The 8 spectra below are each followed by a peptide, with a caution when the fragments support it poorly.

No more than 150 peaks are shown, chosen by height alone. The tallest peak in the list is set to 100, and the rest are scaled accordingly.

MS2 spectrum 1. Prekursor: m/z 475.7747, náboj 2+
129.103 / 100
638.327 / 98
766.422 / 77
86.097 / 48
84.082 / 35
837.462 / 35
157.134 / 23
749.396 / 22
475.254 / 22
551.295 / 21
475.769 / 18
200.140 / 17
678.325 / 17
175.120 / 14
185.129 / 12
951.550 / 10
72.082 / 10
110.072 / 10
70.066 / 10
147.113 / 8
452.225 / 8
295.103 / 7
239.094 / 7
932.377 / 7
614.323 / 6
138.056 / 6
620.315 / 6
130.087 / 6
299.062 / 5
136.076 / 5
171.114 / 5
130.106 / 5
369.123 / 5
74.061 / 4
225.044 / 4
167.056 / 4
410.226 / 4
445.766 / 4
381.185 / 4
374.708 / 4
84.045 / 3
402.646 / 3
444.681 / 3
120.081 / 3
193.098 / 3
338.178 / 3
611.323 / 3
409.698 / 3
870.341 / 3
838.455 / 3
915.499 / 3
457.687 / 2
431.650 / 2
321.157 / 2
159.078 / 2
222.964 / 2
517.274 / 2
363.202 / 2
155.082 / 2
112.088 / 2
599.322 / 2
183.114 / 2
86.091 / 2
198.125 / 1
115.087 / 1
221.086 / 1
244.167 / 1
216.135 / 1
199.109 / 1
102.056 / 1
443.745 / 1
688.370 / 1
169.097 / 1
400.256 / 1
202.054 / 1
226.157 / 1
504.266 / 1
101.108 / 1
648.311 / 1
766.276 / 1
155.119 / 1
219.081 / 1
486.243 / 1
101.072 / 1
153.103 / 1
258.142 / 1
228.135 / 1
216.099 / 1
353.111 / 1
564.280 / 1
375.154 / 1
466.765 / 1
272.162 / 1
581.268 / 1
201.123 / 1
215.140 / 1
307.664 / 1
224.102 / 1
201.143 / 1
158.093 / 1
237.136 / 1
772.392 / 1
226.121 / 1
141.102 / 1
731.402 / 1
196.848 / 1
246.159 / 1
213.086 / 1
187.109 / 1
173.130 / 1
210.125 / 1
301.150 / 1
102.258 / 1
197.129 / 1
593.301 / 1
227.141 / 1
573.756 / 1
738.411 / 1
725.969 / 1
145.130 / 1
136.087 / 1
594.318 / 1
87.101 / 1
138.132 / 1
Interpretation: LAKSVNYR
Confidence: 99%
Backbone bonds with an ion: 6 of 7; Protein: Pyruvate carboxylase (SMACR_05967, A0A8S8ZUM7); Protein positions: 285-292
Assignments: 72.082 immonium V, 84.082 immonium K-NH3, 86.097 immonium L/I, 87.101 immonium L/I+i, 101.108 immonium K, 112.088 immonium R-NH3, 136.076 immonium Y, 157.134 a2, 158.093 y1-NH3, 169.097 int. SV-H2O, 175.120 y1, 185.129 b2, 187.109 int. SV, 198.125 int. KS-H2O, 200.140 int. AK, 201.143 int. AK+i, 216.135 int. KS, 301.150 int. SVN, 321.157 y2-NH3, 374.708 y6-H2O^2, 400.256 b4, 410.226 y7-H2O^2, 452.225 y3, 466.765 precursor-H2O^2, 551.295 y4, 620.315 y5-H2O, 638.327 y5, 749.396 y6-NH3, 766.422 y6, 837.462 y7

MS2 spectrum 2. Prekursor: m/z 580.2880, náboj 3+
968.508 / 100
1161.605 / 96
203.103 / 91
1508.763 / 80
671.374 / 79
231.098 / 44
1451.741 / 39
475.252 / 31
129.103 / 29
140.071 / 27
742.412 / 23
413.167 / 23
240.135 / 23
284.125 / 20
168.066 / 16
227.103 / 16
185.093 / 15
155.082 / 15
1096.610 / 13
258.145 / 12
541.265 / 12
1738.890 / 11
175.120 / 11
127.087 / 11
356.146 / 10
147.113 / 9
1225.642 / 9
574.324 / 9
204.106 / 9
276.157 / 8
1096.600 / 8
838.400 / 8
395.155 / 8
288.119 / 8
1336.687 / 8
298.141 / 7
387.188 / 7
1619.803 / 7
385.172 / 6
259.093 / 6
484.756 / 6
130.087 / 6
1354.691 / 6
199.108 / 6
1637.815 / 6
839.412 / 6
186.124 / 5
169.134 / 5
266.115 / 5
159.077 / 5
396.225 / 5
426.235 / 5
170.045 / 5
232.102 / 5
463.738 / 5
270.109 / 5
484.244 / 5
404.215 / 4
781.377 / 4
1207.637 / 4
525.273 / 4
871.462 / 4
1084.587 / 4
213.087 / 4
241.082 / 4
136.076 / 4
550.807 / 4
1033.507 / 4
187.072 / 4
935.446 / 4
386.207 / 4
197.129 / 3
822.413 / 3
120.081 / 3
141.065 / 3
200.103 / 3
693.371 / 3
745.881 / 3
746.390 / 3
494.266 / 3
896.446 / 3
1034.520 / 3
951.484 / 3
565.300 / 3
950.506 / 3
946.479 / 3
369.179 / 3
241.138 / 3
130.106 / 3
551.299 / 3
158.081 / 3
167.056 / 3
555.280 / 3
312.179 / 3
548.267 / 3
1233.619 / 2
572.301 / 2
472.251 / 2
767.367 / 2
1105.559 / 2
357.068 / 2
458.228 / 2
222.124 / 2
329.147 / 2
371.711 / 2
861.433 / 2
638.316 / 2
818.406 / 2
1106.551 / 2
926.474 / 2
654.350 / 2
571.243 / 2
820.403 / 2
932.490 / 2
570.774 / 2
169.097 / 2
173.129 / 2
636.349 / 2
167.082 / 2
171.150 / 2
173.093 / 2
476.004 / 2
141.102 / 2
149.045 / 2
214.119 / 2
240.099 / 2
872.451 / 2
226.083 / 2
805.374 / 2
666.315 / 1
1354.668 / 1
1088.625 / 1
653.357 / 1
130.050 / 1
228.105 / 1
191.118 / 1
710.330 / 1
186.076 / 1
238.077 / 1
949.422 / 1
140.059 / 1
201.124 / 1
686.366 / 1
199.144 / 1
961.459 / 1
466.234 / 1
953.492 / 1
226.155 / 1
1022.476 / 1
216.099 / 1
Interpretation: TEGPEEKPEAPVAQEK
Confidence: 99%
Backbone bonds with an ion: 15 of 15; Protein: Uncharacterized protein (SMACR_03978, A0A8S9A0S3); Protein positions: 498-513
Assignments: 127.087 int. GP-CO, 129.103 y1-H2O, 130.087 y1-NH3, 130.106 y1-H2O+i, 141.102 int. AP-CO, 147.113 y1, 155.082 int. GP, 159.077 int. EG-CO, 169.097 int. AP, 169.134 int. PV-CO, 187.072 int. EG, 197.129 int. PV, 199.108 int. PE-CO, 200.103 int. AQ, 203.103 a2, 204.106 a2+i, 213.087 b2-H2O, 226.155 int. KP, 227.103 int. PE, 228.105 int. PE+i, 231.098 b2, 232.102 b2+i, 241.082 int. EE-H2O, 258.145 y2-H2O, 259.093 int. EE, 266.115 int. EGP-H2O, 270.109 b3-H2O, 276.157 y2, 284.125 int. EGP, 288.119 b3, 298.141 int. PEA, 329.147 int. AQE, 356.146 int. PEE, 371.711 y7^2, 385.172 b4, 386.207 y3-H2O, 387.188 y3-NH3, 396.225 int. PVAQ, 404.215 y3, 413.167 int. EGPE, 426.235 int. KPEA, 458.228 y4-NH3, 475.252 y4, 484.244 int. PEEK, 484.756 y9^2, 494.266 int. PEAPV, 565.300 int. PEAPVA, 574.324 y5, 653.357 y6-H2O, 654.350 y6-NH3, 671.374 y6, 742.412 y7, 745.881 y14-H2O^2, 746.390 y14-H2O^2+i, 871.462 y8, 951.484 y9-NH3, 968.508 y9, 1096.600 y10, 1207.637 y11-H2O, 1225.642 y11, 1336.687 y12-H2O, 1354.691 y12, 1451.741 y13, 1508.763 y14, 1619.803 y15-H2O, 1637.815 y15

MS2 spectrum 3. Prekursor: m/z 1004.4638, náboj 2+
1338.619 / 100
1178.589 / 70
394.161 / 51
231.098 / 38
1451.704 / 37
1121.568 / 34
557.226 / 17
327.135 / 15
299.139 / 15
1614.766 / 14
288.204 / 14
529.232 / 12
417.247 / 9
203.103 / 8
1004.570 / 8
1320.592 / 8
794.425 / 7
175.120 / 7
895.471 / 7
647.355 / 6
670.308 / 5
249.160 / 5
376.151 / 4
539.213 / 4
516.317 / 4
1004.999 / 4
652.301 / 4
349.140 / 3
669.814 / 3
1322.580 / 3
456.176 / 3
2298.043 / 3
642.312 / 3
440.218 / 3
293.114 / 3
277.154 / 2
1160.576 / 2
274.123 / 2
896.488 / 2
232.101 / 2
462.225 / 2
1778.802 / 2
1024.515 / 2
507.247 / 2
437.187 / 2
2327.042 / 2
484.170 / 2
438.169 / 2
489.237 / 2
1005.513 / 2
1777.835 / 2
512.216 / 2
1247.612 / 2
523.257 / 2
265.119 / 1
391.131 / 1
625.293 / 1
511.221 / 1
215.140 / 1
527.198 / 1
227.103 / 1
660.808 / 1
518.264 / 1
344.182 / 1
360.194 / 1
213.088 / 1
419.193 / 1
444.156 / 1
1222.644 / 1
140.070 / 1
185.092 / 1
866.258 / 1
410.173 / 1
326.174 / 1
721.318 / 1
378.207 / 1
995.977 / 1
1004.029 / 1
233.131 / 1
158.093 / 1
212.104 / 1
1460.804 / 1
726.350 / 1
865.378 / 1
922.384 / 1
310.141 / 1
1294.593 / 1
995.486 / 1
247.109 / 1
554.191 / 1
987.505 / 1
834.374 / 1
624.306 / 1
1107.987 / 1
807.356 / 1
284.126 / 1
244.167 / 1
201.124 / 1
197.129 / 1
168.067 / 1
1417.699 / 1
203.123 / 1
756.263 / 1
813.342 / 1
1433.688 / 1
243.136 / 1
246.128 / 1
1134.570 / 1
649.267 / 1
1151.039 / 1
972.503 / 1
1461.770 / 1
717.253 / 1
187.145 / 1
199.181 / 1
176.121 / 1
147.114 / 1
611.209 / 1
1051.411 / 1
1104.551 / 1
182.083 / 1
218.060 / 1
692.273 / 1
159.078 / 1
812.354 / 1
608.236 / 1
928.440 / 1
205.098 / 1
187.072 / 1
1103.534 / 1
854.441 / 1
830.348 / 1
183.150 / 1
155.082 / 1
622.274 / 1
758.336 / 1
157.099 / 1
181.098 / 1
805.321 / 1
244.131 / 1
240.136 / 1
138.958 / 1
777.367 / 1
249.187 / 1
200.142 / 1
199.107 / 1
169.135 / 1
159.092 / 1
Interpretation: TEYYIC[Carbamidomethyl]GPETFMVEIR
Confidence: 99%
Backbone bonds with an ion: 14 of 15; Protein: nitric oxide dioxygenase (SMACR_05696, A0A8S8ZP45); Protein positions: 378-393
Assignments: 155.082 int. GP, 158.093 y1-NH3, 175.120 y1, 176.121 y1+i, 199.107 int. PE-CO, 203.103 a2, 213.088 b2-H2O, 215.140 int. EI-CO, 218.060 int. C[Carbamidomethyl]G, 227.103 int. PE, 231.098 b2, 232.101 b2+i, 243.136 int. EI, 246.128 int. IC[Carbamidomethyl]-CO, 249.160 int. YI-CO, 265.119 int. EY-CO, 274.123 int. IC[Carbamidomethyl], 277.154 int. YI, 284.126 int. GPE, 288.204 y2, 293.114 int. EY, 299.139 int. YY-CO, 327.135 int. YY, 376.151 b3-H2O, 394.161 b3, 417.247 y3, 437.187 int. YIC[Carbamidomethyl], 438.169 int. EYY-H2O, 440.218 int. YYI, 444.156 int. C[Carbamidomethyl]GPE, 456.176 int. EYY, 516.317 y4, 529.232 a4, 539.213 b4-H2O, 557.226 b4, 642.312 a5, 647.355 y5, 652.301 b5-H2O, 660.808 y11-H2O^2, 669.814 y11^2, 670.308 b5, 726.350 y12^2, 794.425 y6, 830.348 b6, 895.471 y7, 1024.515 y8, 1104.551 y9-NH3, 1121.568 y9, 1160.576 y10-H2O, 1178.589 y10, 1338.619 y11, 1433.688 y12-H2O, 1451.704 y12, 1614.766 y13, 1777.835 y14

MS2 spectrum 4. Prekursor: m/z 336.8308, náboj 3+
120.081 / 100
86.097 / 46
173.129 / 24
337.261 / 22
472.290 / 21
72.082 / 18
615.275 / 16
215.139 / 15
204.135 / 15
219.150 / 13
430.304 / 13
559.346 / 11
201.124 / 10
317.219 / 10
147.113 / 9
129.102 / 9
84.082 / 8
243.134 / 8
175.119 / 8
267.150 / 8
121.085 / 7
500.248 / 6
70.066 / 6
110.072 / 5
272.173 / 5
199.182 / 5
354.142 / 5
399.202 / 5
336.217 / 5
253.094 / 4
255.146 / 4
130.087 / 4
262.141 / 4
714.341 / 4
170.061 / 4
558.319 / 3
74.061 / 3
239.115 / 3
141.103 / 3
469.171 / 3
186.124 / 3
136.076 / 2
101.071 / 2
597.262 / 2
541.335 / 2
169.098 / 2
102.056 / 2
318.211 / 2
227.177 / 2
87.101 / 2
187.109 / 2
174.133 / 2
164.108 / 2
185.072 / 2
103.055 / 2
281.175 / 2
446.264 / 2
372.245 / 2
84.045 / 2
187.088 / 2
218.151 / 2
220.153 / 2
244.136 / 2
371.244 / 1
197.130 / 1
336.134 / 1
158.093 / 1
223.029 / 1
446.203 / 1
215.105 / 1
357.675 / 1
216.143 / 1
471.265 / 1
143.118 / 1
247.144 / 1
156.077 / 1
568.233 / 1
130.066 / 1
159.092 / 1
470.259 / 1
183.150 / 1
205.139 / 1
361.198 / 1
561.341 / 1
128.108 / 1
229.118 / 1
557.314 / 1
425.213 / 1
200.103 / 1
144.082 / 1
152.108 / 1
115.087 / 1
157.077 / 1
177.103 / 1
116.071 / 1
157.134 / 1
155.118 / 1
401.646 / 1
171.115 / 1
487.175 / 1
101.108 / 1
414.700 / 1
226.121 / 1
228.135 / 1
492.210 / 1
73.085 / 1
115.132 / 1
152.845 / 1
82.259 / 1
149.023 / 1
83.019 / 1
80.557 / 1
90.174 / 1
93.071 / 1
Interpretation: FFVDTHDK
Confidence: 99%
Backbone bonds with an ion: 6 of 7
Assignments: 72.082 immonium V, 73.085 immonium V+i, 74.061 y1^2, 84.082 immonium K-NH3, 101.108 immonium K, 110.072 immonium H, 120.081 immonium F, 121.085 immonium F+i, 129.102 y1-H2O, 130.087 y1-NH3, 147.113 y1, 200.103 y3^2, 262.141 y2, 267.150 a2, 336.134 int. DTH-H2O, 354.142 int. DTH, 357.675 y6^2, 399.202 y3, 469.171 int. DTHD, 500.248 y4, 597.262 y5-H2O, 615.275 y5, 714.341 y6

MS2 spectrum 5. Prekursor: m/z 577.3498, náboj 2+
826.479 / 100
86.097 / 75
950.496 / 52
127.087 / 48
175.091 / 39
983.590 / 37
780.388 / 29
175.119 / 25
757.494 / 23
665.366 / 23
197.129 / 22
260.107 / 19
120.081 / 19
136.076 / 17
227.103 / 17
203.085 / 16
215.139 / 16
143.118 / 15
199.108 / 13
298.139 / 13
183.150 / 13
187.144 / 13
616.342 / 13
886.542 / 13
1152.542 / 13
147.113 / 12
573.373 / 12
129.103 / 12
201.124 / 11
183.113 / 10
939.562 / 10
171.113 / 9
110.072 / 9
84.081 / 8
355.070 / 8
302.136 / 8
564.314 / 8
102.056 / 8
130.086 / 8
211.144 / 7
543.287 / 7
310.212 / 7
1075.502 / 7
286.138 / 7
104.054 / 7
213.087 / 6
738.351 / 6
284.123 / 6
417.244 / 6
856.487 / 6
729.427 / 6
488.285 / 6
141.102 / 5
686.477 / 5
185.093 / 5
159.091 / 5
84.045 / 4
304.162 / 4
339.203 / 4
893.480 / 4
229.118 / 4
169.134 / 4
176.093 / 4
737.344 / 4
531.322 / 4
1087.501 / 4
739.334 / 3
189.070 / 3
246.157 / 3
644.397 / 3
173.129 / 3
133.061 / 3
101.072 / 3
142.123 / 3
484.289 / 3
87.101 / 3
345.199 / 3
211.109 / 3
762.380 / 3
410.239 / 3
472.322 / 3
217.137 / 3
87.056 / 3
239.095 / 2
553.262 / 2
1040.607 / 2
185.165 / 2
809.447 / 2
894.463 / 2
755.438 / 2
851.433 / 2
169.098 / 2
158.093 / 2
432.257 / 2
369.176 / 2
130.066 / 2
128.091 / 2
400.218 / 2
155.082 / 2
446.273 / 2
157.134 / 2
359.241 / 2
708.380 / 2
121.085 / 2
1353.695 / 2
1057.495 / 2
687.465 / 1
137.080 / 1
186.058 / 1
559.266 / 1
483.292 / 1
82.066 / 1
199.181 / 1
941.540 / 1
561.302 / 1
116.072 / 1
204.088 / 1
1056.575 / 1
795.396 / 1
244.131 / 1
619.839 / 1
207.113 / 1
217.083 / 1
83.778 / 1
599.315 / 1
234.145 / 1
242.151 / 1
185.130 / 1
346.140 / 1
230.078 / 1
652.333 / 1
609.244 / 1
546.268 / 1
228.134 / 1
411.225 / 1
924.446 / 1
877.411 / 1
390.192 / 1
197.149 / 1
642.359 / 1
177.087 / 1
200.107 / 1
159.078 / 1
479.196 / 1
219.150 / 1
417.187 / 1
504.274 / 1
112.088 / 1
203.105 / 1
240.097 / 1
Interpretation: ITIPLQAIER
Confidence: 99%
Backbone bonds with an ion: 9 of 9; Protein: HECT-type E3 ubiquitin transferase (SMACR_06263, A0A8S8ZDN5); Protein positions: 3252-3261
Assignments: 84.045 immonium E-H2O, 86.097 immonium L/I, 87.101 immonium L/I+i, 101.072 immonium Q, 102.056 immonium E, 112.088 immonium R-NH3, 158.093 y1-NH3, 175.119 y1, 187.144 a2, 197.129 b2-H2O, 215.139 b2, 304.162 y2, 310.212 b3-H2O, 339.203 int. PLQ, 400.218 y3-NH3, 410.239 int. PLQA, 417.244 y3, 488.285 y4, 599.315 y5-NH3, 616.342 y5, 729.427 y6, 809.447 y7-NH3, 826.479 y7, 939.562 y8, 1040.607 y9

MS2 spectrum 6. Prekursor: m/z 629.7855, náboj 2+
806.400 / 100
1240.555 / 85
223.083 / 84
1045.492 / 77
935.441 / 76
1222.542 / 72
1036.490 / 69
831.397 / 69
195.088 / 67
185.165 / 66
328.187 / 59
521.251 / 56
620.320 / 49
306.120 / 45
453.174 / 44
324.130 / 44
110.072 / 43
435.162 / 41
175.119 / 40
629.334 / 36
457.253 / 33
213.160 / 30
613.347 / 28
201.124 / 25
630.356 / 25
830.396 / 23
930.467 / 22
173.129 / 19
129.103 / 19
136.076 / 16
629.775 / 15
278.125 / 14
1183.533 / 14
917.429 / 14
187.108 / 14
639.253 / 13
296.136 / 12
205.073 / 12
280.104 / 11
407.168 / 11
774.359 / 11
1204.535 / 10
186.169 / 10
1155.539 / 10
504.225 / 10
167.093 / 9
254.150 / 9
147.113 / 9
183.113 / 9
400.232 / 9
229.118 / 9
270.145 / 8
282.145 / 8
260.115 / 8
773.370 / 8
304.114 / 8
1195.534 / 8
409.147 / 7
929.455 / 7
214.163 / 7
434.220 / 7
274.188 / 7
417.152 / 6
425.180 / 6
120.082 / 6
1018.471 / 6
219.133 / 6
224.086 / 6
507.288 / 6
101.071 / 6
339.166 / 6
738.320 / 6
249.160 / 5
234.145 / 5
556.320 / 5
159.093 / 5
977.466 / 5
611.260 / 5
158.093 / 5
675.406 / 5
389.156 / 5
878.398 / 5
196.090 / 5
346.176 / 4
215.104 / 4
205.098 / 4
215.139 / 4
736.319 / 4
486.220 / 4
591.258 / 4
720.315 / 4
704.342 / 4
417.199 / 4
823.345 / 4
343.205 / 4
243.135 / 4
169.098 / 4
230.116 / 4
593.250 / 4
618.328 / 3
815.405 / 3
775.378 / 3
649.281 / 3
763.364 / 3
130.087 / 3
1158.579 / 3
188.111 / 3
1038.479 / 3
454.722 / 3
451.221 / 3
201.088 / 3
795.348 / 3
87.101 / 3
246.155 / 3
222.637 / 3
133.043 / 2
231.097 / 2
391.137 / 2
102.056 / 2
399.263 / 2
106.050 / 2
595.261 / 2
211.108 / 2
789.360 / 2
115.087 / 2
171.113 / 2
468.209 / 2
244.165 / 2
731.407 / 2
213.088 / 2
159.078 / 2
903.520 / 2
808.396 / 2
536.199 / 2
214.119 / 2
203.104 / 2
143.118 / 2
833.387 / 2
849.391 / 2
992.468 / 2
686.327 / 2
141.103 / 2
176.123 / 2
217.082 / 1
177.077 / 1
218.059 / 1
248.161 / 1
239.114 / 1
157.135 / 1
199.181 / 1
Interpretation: unassigned

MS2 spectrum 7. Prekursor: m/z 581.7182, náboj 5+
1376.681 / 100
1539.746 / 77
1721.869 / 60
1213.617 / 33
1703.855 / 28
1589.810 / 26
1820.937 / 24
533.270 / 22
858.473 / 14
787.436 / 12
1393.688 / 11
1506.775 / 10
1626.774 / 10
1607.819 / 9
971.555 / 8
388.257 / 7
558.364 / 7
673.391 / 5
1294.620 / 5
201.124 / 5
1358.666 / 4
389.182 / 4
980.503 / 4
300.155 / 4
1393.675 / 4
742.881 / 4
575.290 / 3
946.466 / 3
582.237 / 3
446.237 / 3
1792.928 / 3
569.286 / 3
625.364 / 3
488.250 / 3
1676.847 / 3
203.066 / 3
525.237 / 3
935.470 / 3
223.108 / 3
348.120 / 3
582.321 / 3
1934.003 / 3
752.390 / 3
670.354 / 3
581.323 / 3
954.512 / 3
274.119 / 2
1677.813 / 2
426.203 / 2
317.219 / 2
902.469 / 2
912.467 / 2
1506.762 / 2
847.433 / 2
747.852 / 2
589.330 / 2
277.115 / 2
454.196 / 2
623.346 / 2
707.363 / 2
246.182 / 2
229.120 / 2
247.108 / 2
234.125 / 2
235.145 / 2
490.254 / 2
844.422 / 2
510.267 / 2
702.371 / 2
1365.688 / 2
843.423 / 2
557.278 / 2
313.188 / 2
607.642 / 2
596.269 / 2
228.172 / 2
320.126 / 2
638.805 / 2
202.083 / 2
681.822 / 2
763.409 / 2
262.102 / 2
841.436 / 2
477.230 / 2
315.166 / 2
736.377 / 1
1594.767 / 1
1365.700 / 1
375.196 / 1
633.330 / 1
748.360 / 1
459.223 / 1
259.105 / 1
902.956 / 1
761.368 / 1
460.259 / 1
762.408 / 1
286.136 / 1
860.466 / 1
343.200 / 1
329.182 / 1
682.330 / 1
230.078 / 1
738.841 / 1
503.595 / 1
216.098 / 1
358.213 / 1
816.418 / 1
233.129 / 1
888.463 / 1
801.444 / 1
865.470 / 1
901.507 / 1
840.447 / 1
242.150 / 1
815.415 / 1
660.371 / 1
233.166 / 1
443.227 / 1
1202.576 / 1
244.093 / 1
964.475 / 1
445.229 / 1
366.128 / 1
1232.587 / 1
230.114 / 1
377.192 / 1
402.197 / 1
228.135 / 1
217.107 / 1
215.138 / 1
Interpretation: none found

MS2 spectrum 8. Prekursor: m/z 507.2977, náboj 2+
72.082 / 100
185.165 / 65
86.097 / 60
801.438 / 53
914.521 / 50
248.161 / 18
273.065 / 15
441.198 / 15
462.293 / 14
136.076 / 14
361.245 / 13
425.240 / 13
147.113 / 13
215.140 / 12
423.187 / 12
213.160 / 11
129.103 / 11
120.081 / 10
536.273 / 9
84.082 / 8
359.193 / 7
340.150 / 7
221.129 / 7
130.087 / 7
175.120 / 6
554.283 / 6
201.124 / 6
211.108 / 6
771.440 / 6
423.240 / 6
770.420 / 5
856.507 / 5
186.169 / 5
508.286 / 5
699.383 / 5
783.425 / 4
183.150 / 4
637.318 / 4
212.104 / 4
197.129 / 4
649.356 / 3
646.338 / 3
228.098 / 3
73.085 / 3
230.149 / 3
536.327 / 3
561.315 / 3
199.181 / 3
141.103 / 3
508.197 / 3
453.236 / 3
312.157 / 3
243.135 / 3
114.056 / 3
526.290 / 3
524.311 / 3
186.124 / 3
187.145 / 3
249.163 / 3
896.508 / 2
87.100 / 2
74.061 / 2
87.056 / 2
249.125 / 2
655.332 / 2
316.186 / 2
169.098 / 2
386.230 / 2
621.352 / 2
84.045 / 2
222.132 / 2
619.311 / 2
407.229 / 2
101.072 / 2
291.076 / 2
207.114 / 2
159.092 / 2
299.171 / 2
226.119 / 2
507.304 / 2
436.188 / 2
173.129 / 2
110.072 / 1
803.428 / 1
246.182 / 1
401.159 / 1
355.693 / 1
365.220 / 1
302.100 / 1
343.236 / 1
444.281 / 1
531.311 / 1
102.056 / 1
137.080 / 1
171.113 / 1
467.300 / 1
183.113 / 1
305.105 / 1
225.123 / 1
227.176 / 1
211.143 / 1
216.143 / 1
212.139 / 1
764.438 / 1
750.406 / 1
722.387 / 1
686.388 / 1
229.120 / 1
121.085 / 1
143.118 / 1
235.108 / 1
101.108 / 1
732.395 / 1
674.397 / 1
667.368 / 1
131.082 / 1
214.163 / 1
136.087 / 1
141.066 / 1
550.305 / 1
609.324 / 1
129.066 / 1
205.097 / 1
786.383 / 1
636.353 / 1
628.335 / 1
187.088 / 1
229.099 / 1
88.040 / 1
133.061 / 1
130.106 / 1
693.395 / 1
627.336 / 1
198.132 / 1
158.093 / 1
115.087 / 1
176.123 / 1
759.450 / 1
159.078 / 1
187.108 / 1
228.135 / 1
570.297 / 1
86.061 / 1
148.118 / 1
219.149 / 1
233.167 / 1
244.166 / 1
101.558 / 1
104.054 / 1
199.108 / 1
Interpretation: no peptide assigned

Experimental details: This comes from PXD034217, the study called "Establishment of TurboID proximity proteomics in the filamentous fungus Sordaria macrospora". The sample was prepared from Sordaria macrospora. Conditions of this sample: material: mycelium; medium: Sordaria Westergaard's medium with 50 nM biotin and 40 mg/L arginine; time: 4 days growth; treatment: biotin boost 10 µM, 30 min; extract: biotin affinity purification (Strep-Tactin). The enzyme used for digestion was trypsin. Mass spectrometer: Q Exactive HF. Fragments with a clear isotope pattern were recalculated as singly charged ions.